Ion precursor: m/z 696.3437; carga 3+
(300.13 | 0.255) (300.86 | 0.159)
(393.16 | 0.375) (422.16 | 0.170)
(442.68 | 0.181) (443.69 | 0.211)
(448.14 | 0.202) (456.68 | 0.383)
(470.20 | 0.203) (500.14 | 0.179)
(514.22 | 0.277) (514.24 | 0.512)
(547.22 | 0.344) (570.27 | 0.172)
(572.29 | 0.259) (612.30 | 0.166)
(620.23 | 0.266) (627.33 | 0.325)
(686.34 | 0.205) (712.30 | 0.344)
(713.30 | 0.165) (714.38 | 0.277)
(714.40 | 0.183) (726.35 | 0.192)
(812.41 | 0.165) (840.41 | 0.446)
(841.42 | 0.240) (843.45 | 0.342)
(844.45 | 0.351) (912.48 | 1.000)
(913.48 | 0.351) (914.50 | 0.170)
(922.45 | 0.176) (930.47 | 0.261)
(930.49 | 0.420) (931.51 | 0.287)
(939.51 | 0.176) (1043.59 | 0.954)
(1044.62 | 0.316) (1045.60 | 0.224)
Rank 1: RLEDLSESIVNDFAYM(cam)K 60% or RLEDLSESIVND(cam)FAYMK 5% or anything else 35%
Identified fragments, assuming the first:
(300.13 | 0.255) [?] (300.86 | 0.159) [?]
(393.16 | 0.375) [?] (422.16 | 0.170) [b7 2+]
(442.68 | 0.181) [?] (443.69 | 0.211) [?]
(448.14 | 0.202) [?] (456.68 | 0.383) [?]
(470.20 | 0.203) [?] (500.14 | 0.179) [?]
(514.22 | 0.277) [?] (514.24 | 0.512) [b4]
(547.22 | 0.344) [?] (570.27 | 0.172) [y9-H2O 2+]
(572.29 | 0.259) [b10 2+] (612.30 | 0.166) [?]
(620.23 | 0.266) [?] (627.33 | 0.325) [b5]
(686.34 | 0.205) [b12 2+] (712.30 | 0.344) [?]
(713.30 | 0.165) [?] (714.38 | 0.277) [b6]
(714.40 | 0.183) [?] (726.35 | 0.192) [?]
(812.41 | 0.165) [?] (840.41 | 0.446) [?]
(841.42 | 0.240) [?] (843.45 | 0.342) [b7]
(844.45 | 0.351) [?] (912.48 | 1.000) [b8-H2O]
(913.48 | 0.351) [b8-H2O 13C] (914.50 | 0.170) [?]
(922.45 | 0.176) [?] (930.47 | 0.261) [?]
(930.49 | 0.420) [b8] (931.51 | 0.287) [b8 13C]
(939.51 | 0.176) [?] (1043.59 | 0.954) [b9]
(1044.62 | 0.316) [b9 13C] (1045.60 | 0.224) [?]

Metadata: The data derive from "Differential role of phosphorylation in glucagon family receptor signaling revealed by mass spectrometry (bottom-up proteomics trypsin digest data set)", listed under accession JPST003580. Sample source (organism): Homo sapiens. Sample conditions: strain: FreeStyle 293-F; material: cells; treatment: vehicle (DMSO); time: 10 min. The peptides come from proteins digested with trypsin. Low-resolution MS/MS; allow 0.5 m/z on fragment masses.